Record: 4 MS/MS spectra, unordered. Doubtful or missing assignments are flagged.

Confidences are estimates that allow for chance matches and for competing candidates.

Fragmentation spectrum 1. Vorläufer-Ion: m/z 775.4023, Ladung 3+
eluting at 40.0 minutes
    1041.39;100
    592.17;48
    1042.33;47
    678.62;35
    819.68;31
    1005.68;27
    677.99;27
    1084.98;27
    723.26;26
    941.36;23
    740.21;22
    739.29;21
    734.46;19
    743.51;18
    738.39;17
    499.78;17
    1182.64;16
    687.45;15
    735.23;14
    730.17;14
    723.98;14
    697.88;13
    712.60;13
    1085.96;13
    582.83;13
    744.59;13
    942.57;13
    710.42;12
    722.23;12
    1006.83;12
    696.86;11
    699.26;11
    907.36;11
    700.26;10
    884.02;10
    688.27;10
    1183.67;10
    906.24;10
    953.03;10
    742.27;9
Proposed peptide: [Carbamidomethyl]-VSAENEIGIGDPSPPSKPVFAR
Posterior probability: 80%
Competing matches: anything else [20%]
Fragment assignments: y11++ = 592.17, y13++ = 677.99, b6+ = 687.45, b14++ = 712.60, y14++ = 734.46, y16++ = 819.68, y17++ = 884.02, y18++ = 941.36, y19++ = 1005.68, y20++ = 1041.39, y21++ = 1084.98, y11+ = 1182.64, y11+ isotope = 1183.67

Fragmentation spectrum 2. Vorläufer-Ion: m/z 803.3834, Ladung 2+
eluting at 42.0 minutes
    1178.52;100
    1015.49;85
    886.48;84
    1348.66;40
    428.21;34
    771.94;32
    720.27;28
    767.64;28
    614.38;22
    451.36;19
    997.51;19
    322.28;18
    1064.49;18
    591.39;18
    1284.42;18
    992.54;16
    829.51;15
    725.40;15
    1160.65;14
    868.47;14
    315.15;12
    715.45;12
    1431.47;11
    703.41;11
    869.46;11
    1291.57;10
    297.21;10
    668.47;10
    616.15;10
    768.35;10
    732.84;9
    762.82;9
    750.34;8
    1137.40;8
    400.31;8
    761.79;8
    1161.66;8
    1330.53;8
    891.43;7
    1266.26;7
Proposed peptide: [Carbamidomethyl]-VTGLYEGNTYEFR
Posterior probability: 90%
Modified residues: carbamidomethylation on the N-terminus; Precursor error: +3.2 ppm; Source protein: Titin (Ttn, A2ASS6)
Fragment assignments: b3-H2O+ = 297.21, b3+ = 315.15, y2+ = 322.28, a4+ = 400.31, b4+ = 428.21, y3+ = 451.36, b5+ = 591.39, y4+ = 614.38, y5+ = 715.45, b6+ = 720.27, y12++ = 725.40, y6+ = 829.51, y7-H2O+ = 868.47, y7+ = 886.48, b8+ = 891.43, b9+ = 992.54, y8-H2O+ = 997.51, y8+ = 1015.49, y9-H2O+ = 1160.65, y9+ = 1178.52, b11+ = 1284.42, y10+ = 1291.57, y11-H2O+ = 1330.53, y11+ = 1348.66

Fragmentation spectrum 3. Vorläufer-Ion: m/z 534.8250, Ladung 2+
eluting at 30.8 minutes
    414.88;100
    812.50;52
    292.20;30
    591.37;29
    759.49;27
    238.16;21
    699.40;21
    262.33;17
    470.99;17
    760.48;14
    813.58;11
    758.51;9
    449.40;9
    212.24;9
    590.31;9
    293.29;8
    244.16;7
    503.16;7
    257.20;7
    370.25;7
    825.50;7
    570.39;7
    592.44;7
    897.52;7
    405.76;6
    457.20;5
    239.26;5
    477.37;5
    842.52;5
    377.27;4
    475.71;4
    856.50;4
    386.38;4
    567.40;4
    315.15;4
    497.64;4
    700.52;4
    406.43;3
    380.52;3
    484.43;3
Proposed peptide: [Carbamidomethyl]-AKLELAAAPK
Posterior probability: 80%
Competing matches: anything else [20%]
Fragment assignments: y2+ = 244.16, b2+ = 257.20, y3+ = 315.15, b3+ = 370.25, y4+ = 386.38, y5+ = 457.20, y9++ = 470.99, y6+ = 570.39, y7+ = 699.40, y7+ isotope = 700.52, y8+ = 812.50, y8+ isotope = 813.58, b8+ = 825.50

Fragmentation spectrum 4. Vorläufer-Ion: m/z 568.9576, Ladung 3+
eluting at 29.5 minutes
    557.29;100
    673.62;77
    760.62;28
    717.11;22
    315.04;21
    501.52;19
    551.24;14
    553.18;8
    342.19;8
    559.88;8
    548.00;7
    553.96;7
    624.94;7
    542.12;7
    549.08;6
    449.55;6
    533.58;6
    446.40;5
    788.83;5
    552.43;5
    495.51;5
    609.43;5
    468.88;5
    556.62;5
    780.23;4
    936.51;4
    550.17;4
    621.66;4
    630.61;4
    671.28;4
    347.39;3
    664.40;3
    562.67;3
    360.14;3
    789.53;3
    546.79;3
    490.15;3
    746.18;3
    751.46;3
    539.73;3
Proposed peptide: [Carbamidomethyl]-AGSSPPSKPTEYVTAR
Posterior probability: 80%
Competing matches: anything else [20%]
Fragment assignments: b4-H2O+ = 342.19, y3+ = 347.39, b4+ = 360.14, y4+ = 446.40, y8++ = 468.88, y14-H2O+++ = 501.52, y5+ = 609.43, y11++ = 624.94, b12++ = 630.61, y12++ = 673.62, y13++ = 717.11, y14++ = 760.62, y8+ = 936.51

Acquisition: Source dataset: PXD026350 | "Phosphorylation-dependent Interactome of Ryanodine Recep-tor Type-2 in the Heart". The specimen is from Mus musculus. Sample conditions: material: heart ventricle lysate; treatment: anti-RyR2 antibody. Protease for the digest: trypsin. Instrument: LTQ Orbitrap Discovery (fragmentation by CID). The fragment scans are low resolution (about ±0.5 m/z).